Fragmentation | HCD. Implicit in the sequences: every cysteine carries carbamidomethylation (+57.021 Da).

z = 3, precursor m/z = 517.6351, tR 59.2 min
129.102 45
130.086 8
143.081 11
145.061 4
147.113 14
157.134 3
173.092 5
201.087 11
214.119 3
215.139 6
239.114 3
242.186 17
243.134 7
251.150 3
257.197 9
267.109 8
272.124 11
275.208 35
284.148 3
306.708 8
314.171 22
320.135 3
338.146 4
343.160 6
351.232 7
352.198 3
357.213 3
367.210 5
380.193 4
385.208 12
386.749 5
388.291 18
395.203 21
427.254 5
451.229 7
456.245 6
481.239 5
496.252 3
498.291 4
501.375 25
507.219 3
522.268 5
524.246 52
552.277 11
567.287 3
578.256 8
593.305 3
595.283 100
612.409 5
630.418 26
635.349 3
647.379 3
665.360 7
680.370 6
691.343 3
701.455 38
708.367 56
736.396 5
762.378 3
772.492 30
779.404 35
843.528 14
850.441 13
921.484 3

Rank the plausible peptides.
[+43.0058]-TLHEALAAAELLKK
Match confidence: near certain

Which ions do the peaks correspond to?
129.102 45 y1-H2O
130.086 8 y1-NH3
143.081 11 int AA
145.061 4 b1
147.113 14 y1
157.134 3 ?
173.092 5 int EA-CO
201.087 11 int EA
214.119 3 int AAA
215.139 6 int EL-CO
239.114 3 int HE-CO
242.186 17 int LK
243.134 7 int EL
251.150 3 int LH
257.197 9 y2-H2O
267.109 8 int HE
272.124 11 int AAE
275.208 35 y2
284.148 3 ?
306.708 8 y5-H2O++
314.171 22 int EAL
320.135 3 int HEA-H2O
338.146 4 int HEA
343.160 6 int AAAE
351.232 7 y6++
352.198 3 ?
357.213 3 ?
367.210 5 a3
380.193 4 int LHE
385.208 12 int EALA
386.749 5 y7++
388.291 18 y3
395.203 21 b3
427.254 5 int AELL
451.229 7 int LHEA
456.245 6 ?
481.239 5 ?
496.252 3 a4
498.291 4 ?
501.375 25 y4
507.219 3 ?
522.268 5 ?
524.246 52 b4
552.277 11 ?
567.287 3 a5
578.256 8 ?
593.305 3 ?
595.283 100 b5
612.409 5 y5-H2O
630.418 26 y5
635.349 3 ?
647.379 3 y12++
665.360 7 ?
680.370 6 a6
691.343 3 ?
701.455 38 y6
708.367 56 b6
736.396 5 ?
762.378 3 ?
772.492 30 y7
779.404 35 b7
843.528 14 y8
850.441 13 b8
921.484 3 b9